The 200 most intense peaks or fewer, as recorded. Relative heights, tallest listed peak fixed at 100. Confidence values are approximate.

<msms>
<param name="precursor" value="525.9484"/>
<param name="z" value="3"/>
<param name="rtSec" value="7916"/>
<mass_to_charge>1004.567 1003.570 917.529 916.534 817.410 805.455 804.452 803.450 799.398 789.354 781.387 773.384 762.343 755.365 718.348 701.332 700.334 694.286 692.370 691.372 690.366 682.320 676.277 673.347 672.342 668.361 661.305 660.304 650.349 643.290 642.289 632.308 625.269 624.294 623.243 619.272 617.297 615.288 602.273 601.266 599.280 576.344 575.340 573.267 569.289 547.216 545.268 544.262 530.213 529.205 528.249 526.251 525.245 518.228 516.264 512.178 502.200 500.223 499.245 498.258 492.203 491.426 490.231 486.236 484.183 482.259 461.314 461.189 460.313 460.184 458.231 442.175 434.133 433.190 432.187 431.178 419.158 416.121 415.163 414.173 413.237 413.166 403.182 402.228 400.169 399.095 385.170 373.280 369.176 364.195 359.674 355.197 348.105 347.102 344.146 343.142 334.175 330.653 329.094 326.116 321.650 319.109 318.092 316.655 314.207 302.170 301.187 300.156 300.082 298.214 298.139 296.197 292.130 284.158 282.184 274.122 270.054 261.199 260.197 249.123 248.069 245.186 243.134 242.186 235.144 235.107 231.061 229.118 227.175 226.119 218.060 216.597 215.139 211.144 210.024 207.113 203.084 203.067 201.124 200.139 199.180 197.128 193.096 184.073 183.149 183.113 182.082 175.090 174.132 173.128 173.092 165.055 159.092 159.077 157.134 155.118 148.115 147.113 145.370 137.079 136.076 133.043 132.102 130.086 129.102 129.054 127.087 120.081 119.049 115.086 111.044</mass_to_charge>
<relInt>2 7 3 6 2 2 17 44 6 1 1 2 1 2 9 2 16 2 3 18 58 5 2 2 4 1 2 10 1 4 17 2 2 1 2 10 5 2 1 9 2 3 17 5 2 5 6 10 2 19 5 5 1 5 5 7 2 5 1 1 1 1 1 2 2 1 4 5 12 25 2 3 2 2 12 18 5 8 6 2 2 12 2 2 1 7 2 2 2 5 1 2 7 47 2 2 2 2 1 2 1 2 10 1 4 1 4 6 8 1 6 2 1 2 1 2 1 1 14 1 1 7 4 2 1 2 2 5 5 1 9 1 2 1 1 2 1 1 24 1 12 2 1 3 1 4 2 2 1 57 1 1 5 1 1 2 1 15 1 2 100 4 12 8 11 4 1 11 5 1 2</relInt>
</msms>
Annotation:
690.366 → y6
347.102 → b3
803.450 → y7
460.184 → b4
431.178 → internal-LDDS
691.372 → y6 isotope
575.340 → y5
642.289 → b6-H2O
804.452 → y7 isotope
147.113 → y1
260.197 → y2
460.313 → y4
129.102 → y1-H2O
318.092 → internal-DDS
660.304 → b6
218.060 → b2
130.086 → y1-NH3
300.082 → internal-DDS-H2O
348.105 → b3 isotope
1003.570 → y9
300.156 → internal-GEI
916.534 → y8
573.267 → b5
461.189 → b4 isotope
643.290 → b6-H2O isotope
314.207 → internal-ILS
461.314 → y4 isotope
133.043 → a1
576.344 → y5 isotope
442.175 → b4-H2O
917.529 → y8 isotope
692.370 → y6 2nd isotope
319.109 → a3
344.146 → internal-LDD
632.308 → a6
661.305 → b6 isotope
402.228 → y7++
1004.567 → y9 isotope
296.197 → internal-ILS-H2O
413.237 → internal-GEIL
242.186 → y2-H2O
805.455 → y7 2nd isotope
373.280 → y3
773.384 → b7
329.094 → b3-H2O
261.199 → y2 isotope
148.115 → y1 isotope
Best match: C(cam)GEILSLLDDSLIK (confidence 99%)
Theoretical neutral mass: 1574.8226 Da | Precursor mass error: +0.5 ppm | Explained intensity: 43% | Bond coverage: 12 of 13 | Protein's organism: Nematostella vectensis | Neutral mass: 1574.823 Da | Specificity: one end was not made by the enzyme

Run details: The sample is from Nematostella vectensis. Enzyme: trypsin. Measured on Q Exactive (HCD).